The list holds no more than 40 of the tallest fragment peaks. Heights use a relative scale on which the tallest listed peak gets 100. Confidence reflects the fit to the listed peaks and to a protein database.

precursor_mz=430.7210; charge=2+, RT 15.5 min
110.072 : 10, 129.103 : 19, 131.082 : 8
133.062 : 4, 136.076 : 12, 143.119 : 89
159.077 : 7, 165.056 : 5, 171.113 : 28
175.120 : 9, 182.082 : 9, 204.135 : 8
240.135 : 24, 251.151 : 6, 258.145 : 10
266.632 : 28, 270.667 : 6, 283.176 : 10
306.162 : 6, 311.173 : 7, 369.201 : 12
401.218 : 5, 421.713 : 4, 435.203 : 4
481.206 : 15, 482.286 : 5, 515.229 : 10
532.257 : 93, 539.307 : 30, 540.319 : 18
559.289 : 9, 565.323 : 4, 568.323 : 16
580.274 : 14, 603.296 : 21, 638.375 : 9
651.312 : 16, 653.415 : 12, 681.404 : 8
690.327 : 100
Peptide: GLSAPERM, 99%
Modified residues: none
Elemental formula: C35H61N11O12S
Precursor mass error: +6.1 ppm
Matched intensity: 62%
Bond coverage: 5 of 7
Neutral mass: 859.427 Da
Order not fixed by the main ion series: G1-L2, R7-M8
Peak labels:
mz,ion
131.082,internal SA-28
143.119,a2
159.077,internal SA
171.113,b2
240.135,b3-18
258.145,b3
266.632,y4(2+)
306.162,y2
311.173,b4-18
421.713,precursor-18(2+)
435.203,y3
515.229,y4-17
532.257,y4
603.296,y5
690.327,y6

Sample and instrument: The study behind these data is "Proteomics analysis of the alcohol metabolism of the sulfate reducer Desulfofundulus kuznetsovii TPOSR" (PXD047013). Source species: Desulfofundulus sp. TPOSR. The sample: strain: TPOSR (DSM 110707); genome: GCF_011393055.1; material: cells; treatment: methanol (20 mM) as electron donor; time: mid-exponential phase. The protein sample was treated with trypsin for digestion. Mass spectrometer: Orbitrap Exploris 480. Fragmentation method: HCD.